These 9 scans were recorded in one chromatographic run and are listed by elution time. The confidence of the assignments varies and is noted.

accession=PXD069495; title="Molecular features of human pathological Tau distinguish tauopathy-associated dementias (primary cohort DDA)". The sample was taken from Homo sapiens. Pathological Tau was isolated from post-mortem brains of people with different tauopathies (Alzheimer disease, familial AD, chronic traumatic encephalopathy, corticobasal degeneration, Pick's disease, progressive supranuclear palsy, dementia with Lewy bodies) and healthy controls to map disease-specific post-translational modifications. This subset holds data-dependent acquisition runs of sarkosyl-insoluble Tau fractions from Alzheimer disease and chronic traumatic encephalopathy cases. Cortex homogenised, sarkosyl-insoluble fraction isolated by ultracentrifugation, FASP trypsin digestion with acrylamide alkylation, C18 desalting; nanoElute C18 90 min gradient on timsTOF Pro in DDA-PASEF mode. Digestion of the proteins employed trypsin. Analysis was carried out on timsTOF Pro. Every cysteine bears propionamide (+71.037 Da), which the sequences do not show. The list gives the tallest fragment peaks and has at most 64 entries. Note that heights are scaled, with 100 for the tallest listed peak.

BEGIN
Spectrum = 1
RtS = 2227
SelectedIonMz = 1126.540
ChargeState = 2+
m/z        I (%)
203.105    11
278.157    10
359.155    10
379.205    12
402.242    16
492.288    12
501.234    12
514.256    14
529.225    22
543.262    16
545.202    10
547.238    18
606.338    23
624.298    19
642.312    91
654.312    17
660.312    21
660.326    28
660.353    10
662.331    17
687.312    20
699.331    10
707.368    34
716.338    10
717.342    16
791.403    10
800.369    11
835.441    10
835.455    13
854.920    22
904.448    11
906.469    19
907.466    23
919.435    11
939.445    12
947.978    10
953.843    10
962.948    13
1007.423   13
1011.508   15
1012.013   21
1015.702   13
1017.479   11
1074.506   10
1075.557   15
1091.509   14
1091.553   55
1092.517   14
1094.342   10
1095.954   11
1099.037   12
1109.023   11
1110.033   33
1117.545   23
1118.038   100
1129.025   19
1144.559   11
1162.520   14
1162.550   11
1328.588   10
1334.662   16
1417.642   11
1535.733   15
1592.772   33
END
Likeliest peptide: TEQSTIGTTNQGQAQTNLTMK
Conf.: very strong
Could also be: none found
Modified residues: none | Intensity explained: 55% | Neutral mass: 2251.065 Da
Ion assignments: 278.157 is y2 +MK; 379.205 is y3 +T; 492.288 is y4 +L; 606.338 is y5 +N; 707.368 is y6 +T; 835.441 is y7 +Q; 906.469 is y8 +A; 1091.553 is y10 +GQ; 1535.733 is y14; 1592.772 is y15 +G; 1011.508 is y19^2; 359.155 is b3 +TEQ; 547.238 is b5 +ST; 660.326 is b6 +I; 717.342 is b7 +G; 919.435 is b9 +TT; 1417.642 is b14; 1074.506 is y10-NH3; 529.225 is b5-H2O; 642.312 is b6-H2O; 699.331 is b7-H2O; 800.369 is b8-H2O; 1328.588 is b13-H2O; 203.105 is a2; 1117.545 is p-H2O^2; 1118.038 is p-NH3^2; 1012.013 is y19^2 13C

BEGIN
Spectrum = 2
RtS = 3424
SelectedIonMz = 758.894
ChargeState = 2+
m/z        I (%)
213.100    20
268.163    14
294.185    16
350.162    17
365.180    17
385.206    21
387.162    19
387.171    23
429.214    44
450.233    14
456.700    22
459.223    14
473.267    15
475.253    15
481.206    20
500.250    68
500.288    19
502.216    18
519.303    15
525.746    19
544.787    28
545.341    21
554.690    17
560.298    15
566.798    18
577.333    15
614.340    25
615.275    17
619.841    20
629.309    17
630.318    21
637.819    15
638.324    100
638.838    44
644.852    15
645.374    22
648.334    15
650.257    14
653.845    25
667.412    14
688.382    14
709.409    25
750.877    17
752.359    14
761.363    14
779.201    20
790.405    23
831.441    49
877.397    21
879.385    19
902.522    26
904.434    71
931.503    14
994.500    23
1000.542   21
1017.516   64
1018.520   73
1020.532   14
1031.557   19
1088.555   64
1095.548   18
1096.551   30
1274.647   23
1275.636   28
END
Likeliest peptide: LEWAIDEDELRK
Conf.: strong
Could also be: none found
Modified residues: none | Intensity explained: 30% | Neutral mass: 1515.773 Da
Ion assignments: 545.341 is y4; 904.434 is y7 +DED; 1017.516 is y8 +I; 1088.555 is y9 +A; 544.787 is y9^2; 1274.647 is y10 +W; 637.819 is y10^2; 429.214 is b3 +LEW; 500.250 is b4 +A; 629.309 is y10-NH3^2; 1018.520 is y8 13C

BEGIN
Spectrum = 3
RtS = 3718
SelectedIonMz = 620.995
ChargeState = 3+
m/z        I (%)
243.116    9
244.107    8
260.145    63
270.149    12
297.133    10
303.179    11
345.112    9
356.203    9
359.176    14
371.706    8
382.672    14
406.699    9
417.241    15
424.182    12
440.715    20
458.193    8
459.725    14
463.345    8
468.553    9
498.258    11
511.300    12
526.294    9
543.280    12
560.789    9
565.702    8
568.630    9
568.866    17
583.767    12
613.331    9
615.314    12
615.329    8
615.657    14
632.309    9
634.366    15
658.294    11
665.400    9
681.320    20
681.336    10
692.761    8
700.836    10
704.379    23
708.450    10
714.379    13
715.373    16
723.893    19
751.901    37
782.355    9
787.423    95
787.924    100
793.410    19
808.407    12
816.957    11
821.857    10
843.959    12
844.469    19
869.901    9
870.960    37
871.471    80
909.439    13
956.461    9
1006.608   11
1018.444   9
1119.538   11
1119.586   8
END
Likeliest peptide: CLANLRPLLDSGTMGTK
Conf.: strong
Could also be: none found
Modified residues: only the fixed ones | Intensity explained: 37% | Neutral mass: 1859.963 Da
Ion assignments: 681.320 is y7; 909.439 is y9 +LD; 1119.586 is y11 +PL; 751.901 is y14^2 +NLR; 787.423 is y15^2 +A; 843.959 is y16^2 +L; 359.176 is b3 +CLA; 371.706 is b6^2 +NLR; 704.379 is b13-H2O^2; 260.145 is a2; 615.314 is p-NH3^3; 787.924 is y15^2 13C

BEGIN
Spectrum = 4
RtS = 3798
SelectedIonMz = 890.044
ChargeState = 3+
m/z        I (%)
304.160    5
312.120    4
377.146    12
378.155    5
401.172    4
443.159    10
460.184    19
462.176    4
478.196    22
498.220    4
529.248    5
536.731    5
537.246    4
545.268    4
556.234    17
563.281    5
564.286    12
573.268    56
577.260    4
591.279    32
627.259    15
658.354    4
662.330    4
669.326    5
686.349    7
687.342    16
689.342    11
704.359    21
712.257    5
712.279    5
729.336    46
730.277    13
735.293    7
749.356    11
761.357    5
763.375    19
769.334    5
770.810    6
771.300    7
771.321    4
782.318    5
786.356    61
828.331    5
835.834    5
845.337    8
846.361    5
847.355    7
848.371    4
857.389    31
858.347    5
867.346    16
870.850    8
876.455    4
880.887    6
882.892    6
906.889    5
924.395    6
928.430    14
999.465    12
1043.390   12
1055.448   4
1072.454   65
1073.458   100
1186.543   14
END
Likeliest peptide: FSFCCSPEPEAEAEAAAGPGPCER
Conf.: strong
Could also be: none found
Modified residues: only the fixed ones | Intensity explained: 32% | Neutral mass: 2667.110 Da
Ion assignments: 304.160 is y2 +ER; 729.336 is y6; 786.356 is y7 +G; 857.389 is y8 +A; 928.430 is y9 +A; 999.465 is y10 +A; 556.234 is b4; 730.277 is b5 +C; 1043.390 is b8 +SPE; 769.334 is y7-NH3; 591.279 is y12-H2O^2; 712.257 is b5-H2O; 498.220 is int PEAEA; 627.259 is int PEAEAE

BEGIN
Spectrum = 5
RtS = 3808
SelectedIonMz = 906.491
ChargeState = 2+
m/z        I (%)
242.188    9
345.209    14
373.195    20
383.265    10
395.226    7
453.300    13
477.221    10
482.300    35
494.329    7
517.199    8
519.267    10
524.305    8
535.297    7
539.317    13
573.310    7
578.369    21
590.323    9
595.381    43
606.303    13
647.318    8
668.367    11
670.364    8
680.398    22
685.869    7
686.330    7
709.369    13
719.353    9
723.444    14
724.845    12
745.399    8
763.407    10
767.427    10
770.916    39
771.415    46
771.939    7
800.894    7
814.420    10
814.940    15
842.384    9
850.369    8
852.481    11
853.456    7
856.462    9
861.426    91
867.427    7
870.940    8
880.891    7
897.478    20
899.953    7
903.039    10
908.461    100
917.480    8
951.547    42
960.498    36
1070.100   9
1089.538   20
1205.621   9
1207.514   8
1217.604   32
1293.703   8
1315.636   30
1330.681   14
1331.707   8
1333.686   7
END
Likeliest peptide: ALSPLLQEVPSASSSPTK
Conf.: very strong
Could also be: none found
Modified residues: none | Intensity explained: 49% | Neutral mass: 1810.967 Da
Ion assignments: 345.209 is y3 +PTK; 519.267 is y5 +SS; 606.303 is y6 +S; 861.426 is y9 +PSA; 960.498 is y10 +V; 1089.538 is y11 +E; 1217.604 is y12 +Q; 1330.681 is y13 +L; 770.916 is y15^2 +PL; 814.420 is y16^2 +S; 482.300 is b5; 595.381 is b6 +L; 723.444 is b7 +Q; 852.481 is b8 +E; 951.547 is b9 +V; 1293.703 is b13; 897.478 is p-H2O^2; 680.398 is int PLLQEV; 771.415 is y15^2 13C

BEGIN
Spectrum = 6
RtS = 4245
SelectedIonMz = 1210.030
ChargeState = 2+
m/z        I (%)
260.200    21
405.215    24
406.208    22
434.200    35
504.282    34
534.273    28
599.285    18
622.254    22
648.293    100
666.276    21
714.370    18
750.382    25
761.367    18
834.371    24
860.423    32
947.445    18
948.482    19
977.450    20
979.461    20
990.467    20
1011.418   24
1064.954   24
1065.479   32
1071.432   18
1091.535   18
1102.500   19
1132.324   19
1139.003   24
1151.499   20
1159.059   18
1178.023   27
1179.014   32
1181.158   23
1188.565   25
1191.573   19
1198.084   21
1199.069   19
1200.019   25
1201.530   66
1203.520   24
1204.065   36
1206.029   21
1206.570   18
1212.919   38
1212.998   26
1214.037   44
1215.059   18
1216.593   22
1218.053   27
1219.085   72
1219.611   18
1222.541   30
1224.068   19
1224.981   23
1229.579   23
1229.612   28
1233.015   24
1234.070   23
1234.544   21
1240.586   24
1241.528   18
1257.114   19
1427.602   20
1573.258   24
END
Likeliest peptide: QYIVSASESGEM[Oxidation]CLWDVSDGR
Conf.: strong
Could also be: none found
Modified residues: oxidation on M12 | Intensity explained: 23% | Neutral mass: 2418.045 Da
Ion assignments: 434.200 is y4; 648.293 is y6 +DV; 834.371 is y7 +W; 947.445 is y8 +L; 405.215 is b3 +QYI; 504.282 is b4 +V; 1151.499 is b11; 860.423 is b8-H2O; 1178.023 is p-CH4SO^2; 1201.530 is p-NH3^2

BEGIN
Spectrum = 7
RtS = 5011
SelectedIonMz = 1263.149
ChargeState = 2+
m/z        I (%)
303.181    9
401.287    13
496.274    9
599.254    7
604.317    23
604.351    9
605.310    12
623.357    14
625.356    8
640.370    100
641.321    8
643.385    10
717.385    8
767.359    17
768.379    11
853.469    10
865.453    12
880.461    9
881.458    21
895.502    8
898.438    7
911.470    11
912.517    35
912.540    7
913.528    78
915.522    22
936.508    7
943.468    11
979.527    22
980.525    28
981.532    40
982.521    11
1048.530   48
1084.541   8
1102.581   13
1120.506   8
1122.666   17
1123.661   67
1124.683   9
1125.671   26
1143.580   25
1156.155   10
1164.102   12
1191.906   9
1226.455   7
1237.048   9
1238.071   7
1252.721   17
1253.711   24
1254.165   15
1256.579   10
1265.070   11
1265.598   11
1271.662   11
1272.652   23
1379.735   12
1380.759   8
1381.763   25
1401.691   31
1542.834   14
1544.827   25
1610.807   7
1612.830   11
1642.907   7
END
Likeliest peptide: VTTGAPIPCGADAVVQVEDTELIR
Conf.: weak
Could also be: none found
Neutral mass: 2524.283 Da
Ion assignments: 401.287 is y3 +LIR; 1102.581 is y9; 943.468 is y17^2; 1048.530 is y19^2 +PI; 640.370 is b7; 911.470 is b9 +PC; 1254.165 is p-H2O^2

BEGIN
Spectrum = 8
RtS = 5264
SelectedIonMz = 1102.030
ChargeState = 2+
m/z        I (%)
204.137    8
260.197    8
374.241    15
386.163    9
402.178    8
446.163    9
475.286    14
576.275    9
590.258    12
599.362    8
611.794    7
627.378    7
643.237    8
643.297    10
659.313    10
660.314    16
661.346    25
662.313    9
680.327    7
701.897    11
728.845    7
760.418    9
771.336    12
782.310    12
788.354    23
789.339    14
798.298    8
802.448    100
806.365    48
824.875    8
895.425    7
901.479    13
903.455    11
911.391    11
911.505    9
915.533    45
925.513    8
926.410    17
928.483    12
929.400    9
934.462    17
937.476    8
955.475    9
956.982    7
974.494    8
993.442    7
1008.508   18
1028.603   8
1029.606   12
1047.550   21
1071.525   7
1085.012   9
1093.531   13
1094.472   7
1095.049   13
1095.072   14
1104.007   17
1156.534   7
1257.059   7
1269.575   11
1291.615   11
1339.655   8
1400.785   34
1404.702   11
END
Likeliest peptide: STSQGFCFNILCVGETGIGK
Conf.: strong
Could also be: none found
Modified residues: only the fixed ones | Intensity explained: 22% | Neutral mass: 2202.045 Da
Ion assignments: 204.137 is y2 +GK; 374.241 is y4 +GI; 475.286 is y5 +T; 661.346 is y7 +GE; 760.418 is y8 +V; 934.462 is y9 +C; 1047.550 is y10 +L; 782.310 is b7; 929.400 is b8 +F; 1269.575 is b11 +NIL; 1404.702 is y13-NH3; 955.475 is y17-H2O^2; 386.163 is b4-H2O; 590.258 is b6-H2O; 1093.531 is p-NH3^2

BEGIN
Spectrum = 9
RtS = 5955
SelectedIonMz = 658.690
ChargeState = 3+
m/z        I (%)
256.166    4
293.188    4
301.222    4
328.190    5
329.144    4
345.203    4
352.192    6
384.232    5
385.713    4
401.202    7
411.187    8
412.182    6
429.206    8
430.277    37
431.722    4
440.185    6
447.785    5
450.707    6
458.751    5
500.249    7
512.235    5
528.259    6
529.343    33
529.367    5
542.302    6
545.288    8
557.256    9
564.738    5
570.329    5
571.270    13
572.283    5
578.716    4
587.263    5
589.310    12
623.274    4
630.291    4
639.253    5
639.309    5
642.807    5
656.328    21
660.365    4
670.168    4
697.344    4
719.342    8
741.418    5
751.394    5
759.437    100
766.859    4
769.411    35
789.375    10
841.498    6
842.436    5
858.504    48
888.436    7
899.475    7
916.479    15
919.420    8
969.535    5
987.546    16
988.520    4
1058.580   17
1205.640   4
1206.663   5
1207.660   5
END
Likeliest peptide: VVEAEQLFAEVTEVAALR
Conf.: very strong
Could also be: none found
Modified residues: none | Intensity explained: 59% | Neutral mass: 1973.048 Da
Ion assignments: 430.277 is y4; 529.343 is y5 +V; 759.437 is y7 +TE; 858.504 is y8 +V; 987.546 is y9 +E; 1058.580 is y10 +A; 1205.640 is y11 +F; 328.190 is b3 +VVE; 528.259 is b5 +AE; 656.328 is b6 +Q; 769.411 is b7 +L; 916.479 is b8 +F; 741.418 is y7-H2O; 969.535 is y9-H2O; 639.309 is b6-NH3; 751.394 is b7-H2O; 256.166 is int AAL; 329.144 is int AEQ; 401.202 is int AEVT